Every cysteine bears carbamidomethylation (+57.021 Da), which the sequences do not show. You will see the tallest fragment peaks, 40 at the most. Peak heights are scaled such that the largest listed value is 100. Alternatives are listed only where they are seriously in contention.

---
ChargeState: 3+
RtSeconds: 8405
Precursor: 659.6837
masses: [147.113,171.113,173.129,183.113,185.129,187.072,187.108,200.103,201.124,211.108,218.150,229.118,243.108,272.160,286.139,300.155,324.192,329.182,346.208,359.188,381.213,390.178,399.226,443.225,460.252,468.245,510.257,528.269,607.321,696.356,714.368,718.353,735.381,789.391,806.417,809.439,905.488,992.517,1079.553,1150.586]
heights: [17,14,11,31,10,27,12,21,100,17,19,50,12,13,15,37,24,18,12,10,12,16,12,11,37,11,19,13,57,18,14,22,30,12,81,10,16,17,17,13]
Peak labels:
* 147.113 = y1 +K
* 218.150 = y2 +A
* 346.208 = y3 +Q
* 460.252 = y4 +N
* 607.321 = y5 +F
* 735.381 = y6 +Q
* 806.417 = y7 +A
* 905.488 = y8 +V
* 992.517 = y9 +S
* 1079.553 = y10 +S
* 1150.586 = y11 +A
* 229.118 = b2 +EV
* 399.226 = b4 +LG
* 528.269 = b5 +E
* 714.368 = b7 +VS
* 329.182 = y3-NH3
* 443.225 = y4-NH3
* 718.353 = y6-NH3
* 789.391 = y7-NH3
* 211.108 = b2-H2O
* 324.192 = b3-H2O
* 381.213 = b4-H2O
* 510.257 = b5-H2O
* 696.356 = b7-H2O
* 809.439 = b8-H2O
* 201.124 = a2
* 171.113 = int(LG)
* 185.129 = int(LA)
* 187.072 = int(GE)
* 187.108 = int(VS)
* 200.103 = int(AQ)
* 243.108 = int(NQ)
* 272.160 = int(SLA)
* 286.139 = int(GEV)
* 300.155 = int(LGE)
* 390.178 = int(QFN)
Peptide: EVLGEVSLASSVAQFNQAK
Match confidence: secure, 99%
PTMs: none | Formula: C86H141N23O30 | Calculated monoisotopic mass: 1976.0215 Da | Precursor error: +3.9 ppm | Intensity explained: 93% | Bonds covered: 15 of 18 | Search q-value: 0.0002 | Source protein: Probable elongation factor 1-gamma (eef-1G, P54412) | Precursor neutral mass: 1976.029 Da

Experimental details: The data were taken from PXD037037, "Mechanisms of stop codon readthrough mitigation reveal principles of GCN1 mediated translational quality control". The study's record names Caenorhabditis elegans and Homo sapiens. The digesting enzyme was trypsin. The mass spectrometer used was Q Exactive HF, with HCD as the fragmentation method.